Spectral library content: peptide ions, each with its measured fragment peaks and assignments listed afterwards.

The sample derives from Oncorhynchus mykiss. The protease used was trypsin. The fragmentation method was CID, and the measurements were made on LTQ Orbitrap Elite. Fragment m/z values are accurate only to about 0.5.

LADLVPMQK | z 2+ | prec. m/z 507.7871
830.6 <100> "y_7"
602.5 <74> "y_5"
357.3 <40>
300.3 <34> "b_3"
485.3 <31>
715.5 <29> "y_6"
413.3 <28> "b_4"
498.9 <25> "prec-H2O²⁺"
499.6 <22>
185.2 <20> "b_2"
375.3 <20>
549.0 <19>
484.2 <19>
385.5 <19>
275.2 <18> "y_2"
416.3 <18>
258.2 <18> "y_2-NH3"
598.7 <17>
868.4 <13> "b_8"
503.4 <12> "y_4"
257.1 <12> "y_2-H2O"
399.3 <12>
467.2 <12>
239.2 <11>
406.2 <11> "y_3"
441.4 <9>
498.1 <9>
466.2 <8>
381.3 <7>
240.3 <7>
229.0 <7>
326.2 <7>
512.2 <7>
281.3 <7>
328.1 <6>
354.3 <6>
489.3 <6>
353.2 <6>
486.4 <6>
494.1 <6>
156.9 <6>
603.6 <5> "y_5 13C"
201.1 <5>
398.6 <5>
584.6 <5>
901.5 <5> "y_8"
655.4 <5>
358.3 <5>
477.0 <5>
568.4 <4>
740.5 <4> "b_7"
146.8 <4>
371.2 <4>
342.2 <4>
384.9 <4>
683.7 <4>
395.3 <4> "b_4-H2O"
329.2 <4>
368.4 <3>
831.6 <3> "y_7 13C"
439.3 <3>
401.9 <3>
669.4 <3>
552.3 <3>
763.9 <3>
494.8 <3>
578.3 <3>
478.8 <3>
322.3 <3>
426.8 <3>
472.7 <3>
480.3 <3>
222.2 <3>
253.3 <2>
629.4 <2>
588.1 <2>
471.3 <2>
425.3 <2>
542.7 <2>
491.5 <2>
403.2 <2>
468.8 <2>
476.1 <2>
367.5 <2>
490.2 <2>
474.4 <2>
513.5 <2>
380.5 <2>
213.2 <2>
479.4 <2>
483.1 <2>
440.4 <2>
376.2 <2>
667.7 <2>
437.3 <2>
417.4 <2>
646.1 <2>
312.1 <2>
400.3 <2>
454.1 <2>
Certainty: very high